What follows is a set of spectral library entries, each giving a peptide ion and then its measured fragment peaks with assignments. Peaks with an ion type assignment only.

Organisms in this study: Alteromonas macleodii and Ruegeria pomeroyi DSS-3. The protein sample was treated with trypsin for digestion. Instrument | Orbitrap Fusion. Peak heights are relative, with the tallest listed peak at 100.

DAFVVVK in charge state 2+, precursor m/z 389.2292
<peaks>
159.076;100 <a(2)>
246.181;53 <y(2)>
247.144;48 <FV internal>
345.249;37 <y(3)>
444.318;36 <y(4)>
591.386;35 <y(5)>
346.212;31 <FVV internal>
219.149;27 <FV-28 internal>
187.071;25 <b(2)>
199.144;19 <VV internal>
171.149;16 <VV-28 internal>
334.139;10 <b(3)>
228.170;8 <y(2)-18>
318.181;3 <AFV internal>
433.208;3 <b(4)>
298.212;3 <VVV internal>
662.422;2 <y(6)>
169.061;2 <b(2)-18>
296.196;2 <y(5)^2>
316.128;1 <b(3)-18>
229.154;1 <y(2)-17>
</peaks>
Estimated confidence: 0.99

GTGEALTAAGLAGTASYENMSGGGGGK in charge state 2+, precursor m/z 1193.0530
<peaks>
1372.578;100 <y(15)>
1443.617;98 <y(16)>
1613.724;87 <y(18)>
1684.757;65 <y(19)>
519.252;64 <y(7)>
764.334;50 <y(9)>
1143.472;44 <y(12)>
432.220;43 <y(6)>
1755.790;37 <y(20)>
1214.510;36 <y(13)>
1856.847;35 <y(21)>
893.377;33 <y(10)>
258.108;32 <GEA internal>
650.291;32 <y(8)>
683.334;30 <b(8)-18>
754.373;27 <b(9)-18>
511.250;27 <b(6)-18>
398.167;25 <b(5)-18>
612.298;25 <b(7)-18>
1556.703;25 <y(17)>
1315.556;23 <y(14)>
1056.443;22 <y(11)>
416.177;19 <b(5)>
811.394;18 <b(10)-18>
375.198;17 <y(5)>
924.481;15 <b(11)-18>
318.178;14 <y(4)>
187.071;14 <GE internal>
1355.570;13 <y(15)-18 isotope>
327.129;13 <b(4)-18>
501.269;13 <a(6)>
529.261;13 <b(6)>
1425.606;13 <y(16)-18>
1354.561;12 <y(15)-18>
772.380;12 <b(9)>
261.155;11 <y(3)>
1596.686;11 <y(18)-17>
829.401;11 <b(10)>
701.346;11 <b(8)>
345.141;10 <b(4)>
1426.583;10 <y(16)-17>
268.165;9 <ALT-18 internal>
359.156;9 <TGEA internal>
1667.737;8 <y(19)-17>
159.076;8 <b(2)>
201.087;8 <EA internal>
288.118;8 <TGE internal>
286.175;8 <ALT internal>
747.304;7 <y(9)-17>
875.364;7 <y(10)-18>
942.494;7 <b(11)>
630.312;7 <b(7)>
1839.818;6 <y(21)-17>
317.145;6 <a(4)>
198.087;6 <b(3)-18>
204.134;6 <y(2)>
</peaks>
Estimated confidence: 0.99

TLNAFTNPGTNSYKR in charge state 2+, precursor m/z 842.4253
<peaks>
922.473;100 <y(8)>
1137.564;55 <y(10)>
187.144;49 <a(2)>
1036.517;34 <y(9)>
329.181;34 <b(3)>
1284.633;33 <y(11)>
215.139;27 <b(2)>
400.219;25 <b(4)>
175.119;17 <y(1)>
186.087;15 <NA internal>
1470.712;14 <y(13) isotope>
1356.670;13 <y(12) isotope>
333.155;13 <NAF internal>
1469.712;13 <y(13)>
1355.670;13 <y(12)>
825.419;11 <y(7)>
158.092;10 <y(1)-17>
1120.539;9 <y(10)-17>
1019.492;9 <y(9)-17>
905.454;8 <y(8)-17>
382.209;8 <b(4)-18>
735.860;7 <y(13)^2 isotope>
1267.614;7 <y(11)-17>
434.203;6 <NAFT internal>
228.133;6 <LN internal>
372.223;6 <a(4)>
547.290;6 <b(5)>
461.740;5 <y(8)^2>
529.276;5 <b(5)-18>
735.359;5 <y(13)^2>
833.919;5 <precursor-17^2>
667.350;5 <y(5)>
299.172;5 <LNA internal>
249.123;4 <FT internal>
303.214;4 <y(2)>
643.320;4 <y(11)^2 isotope>
1452.689;4 <y(13)-17>
768.396;4 <y(6)>
311.172;4 <b(3)-18>
553.309;3 <y(4)>
320.159;3 <AFT internal>
630.329;3 <b(6)-18>
466.280;3 <y(3)>
519.289;3 <a(5)>
904.455;3 <y(8)-18>
642.817;3 <y(11)^2>
216.098;3 <TN internal>
219.113;3 <AF internal>
726.355;3 <y(13)-18^2>
302.150;3 <AFT-18 internal>
648.332;3 <b(6)>
631.311;3 <b(6)-17>
1338.644;3 <y(12)-17>
191.118;3 <AF-28 internal>
345.155;2 <FTN-18 internal>
530.262;2 <b(5)-17>
678.336;2 <y(12)^2>
363.166;2 <FTN internal>
569.284;2 <y(10)^2>
269.125;2 <NPG internal>
518.765;2 <y(9)^2>
1119.546;2 <y(10)-18>
301.187;2 <a(3)>
1266.622;2 <y(11)-18>
745.356;2 <b(7)-17>
650.321;2 <y(5)-17>
1018.504;2 <y(9)-18>
256.129;2 <PGT internal>
</peaks>
Estimated confidence: 0.99

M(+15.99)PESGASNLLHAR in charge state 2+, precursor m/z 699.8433
<peaks>
1025.546;100 <y(10)>
667.843;83 <precursor-64^2>
175.119;55 <y(1)>
938.514;54 <y(9)>
246.156;49 <y(2)>
383.215;44 <y(3)>
810.458;42 <y(7)>
181.097;41 <b(2)-64>
1154.598;41 <y(11)>
245.095;34 <b(2)>
496.299;30 <y(4)>
626.326;29 <y(12)^2>
310.138;27 <b(3)-64>
690.841;25 <precursor-18^2>
374.137;22 <b(3)>
881.491;22 <y(8)>
723.422;19 <y(6)>
1251.652;19 <y(12)>
356.126;9 <b(3)-18>
1136.569;8 <y(11)-18>
609.380;7 <y(5)>
227.103;7 <PE internal>
1008.536;7 <y(10)-17>
217.101;7 <a(2)>
314.134;7 <PES internal>
366.189;7 <y(3)-17>
617.809;6 <y(12)-17^2>
513.285;6 <y(10)^2>
199.107;5 <PE-28 internal>
158.091;5 <y(1)-17>
</peaks>
Estimated confidence: 0.99